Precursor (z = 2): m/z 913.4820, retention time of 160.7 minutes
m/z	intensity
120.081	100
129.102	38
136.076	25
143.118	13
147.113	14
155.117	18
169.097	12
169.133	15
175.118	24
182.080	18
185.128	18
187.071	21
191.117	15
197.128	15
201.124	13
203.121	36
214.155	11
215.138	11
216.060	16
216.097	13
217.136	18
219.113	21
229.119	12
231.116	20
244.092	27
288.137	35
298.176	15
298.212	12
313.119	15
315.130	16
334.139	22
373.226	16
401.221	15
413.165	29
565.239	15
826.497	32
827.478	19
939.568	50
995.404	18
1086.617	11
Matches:
- VMGLKPTVIFADQIMY | 0.99
Formula: C85H136N18O22S2
Mass error: -1.3 ppm
Matched intensity: 57%
Bond coverage: 6 of 15
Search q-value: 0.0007
Protein's organism: Proteus mirabilis
Precursor neutral mass: 1824.949 Da
Fragment ions:
y1 +Y 182.080
y2 +M 313.119
b2 +VM 231.116
b3 +G 288.137
b4 +L 401.221
b9 939.568
a2 203.121
a4 373.226
internal-AD 187.071
internal-FA-CO 191.117
internal-TV 201.124
internal-DQ-CO 216.097
internal-FA 219.113
internal-DQ 244.092
internal-PTV 298.176
internal-ADQ 315.130
internal-FAD 334.139
imm. F 120.081
imm. Y 136.076

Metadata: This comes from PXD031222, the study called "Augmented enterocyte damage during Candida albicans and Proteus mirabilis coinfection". Organisms in this study: Candida albicans and Proteus mirabilis HI4320. Recorded for this sample: strain: HI4320; medium: KBM cell culture medium; treatment: none (unconditioned medium); time: 5 h. Proteins were proteolysed with trypsin. These spectra were measured on Q Exactive HF.